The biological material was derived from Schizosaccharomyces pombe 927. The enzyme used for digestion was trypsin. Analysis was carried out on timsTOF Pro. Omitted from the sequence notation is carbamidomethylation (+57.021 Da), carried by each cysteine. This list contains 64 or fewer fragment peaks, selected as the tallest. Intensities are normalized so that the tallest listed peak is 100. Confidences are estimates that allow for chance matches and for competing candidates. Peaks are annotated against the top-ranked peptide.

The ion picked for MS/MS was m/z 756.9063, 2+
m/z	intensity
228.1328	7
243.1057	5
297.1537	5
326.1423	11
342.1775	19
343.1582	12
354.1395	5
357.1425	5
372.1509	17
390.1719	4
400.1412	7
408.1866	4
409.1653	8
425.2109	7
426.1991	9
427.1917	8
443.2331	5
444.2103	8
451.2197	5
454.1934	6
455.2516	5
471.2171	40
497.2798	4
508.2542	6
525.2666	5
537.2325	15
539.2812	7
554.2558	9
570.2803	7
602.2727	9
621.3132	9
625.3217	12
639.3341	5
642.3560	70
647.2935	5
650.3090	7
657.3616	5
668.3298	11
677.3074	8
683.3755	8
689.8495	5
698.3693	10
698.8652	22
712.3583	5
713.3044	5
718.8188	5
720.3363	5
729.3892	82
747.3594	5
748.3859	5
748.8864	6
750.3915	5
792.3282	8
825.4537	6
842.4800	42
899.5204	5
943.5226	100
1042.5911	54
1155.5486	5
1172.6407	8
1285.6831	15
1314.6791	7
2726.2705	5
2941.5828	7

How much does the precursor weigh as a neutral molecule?
The neutral mass is 1511.798 Da, from (m/z − 1.00728) × 2.

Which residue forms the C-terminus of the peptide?
That is arginine (R).

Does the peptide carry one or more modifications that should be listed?
No reportable modification.

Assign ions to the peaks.
mz,ion
642.3560,y5
729.3892,y6
842.4800,y7
943.5226,y8
1042.5911,y9
1285.6831,y11
228.1328,b2
342.1775,b3
471.2171,b4
570.2803,b5
625.3217,y5-NH3
712.3583,y6-NH3
825.4537,y7-NH3
698.3693,y12-H2O++
698.8652,y12-NH3++
454.1934,b4-NH3
748.3859,parent-NH3++
354.1395,int(QNE-H2O)
372.1509,int(QNE)
444.2103,int(NEVT)
748.8864,parent-NH3++ iso1

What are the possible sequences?
VQNEVTLSPEQLR, 99%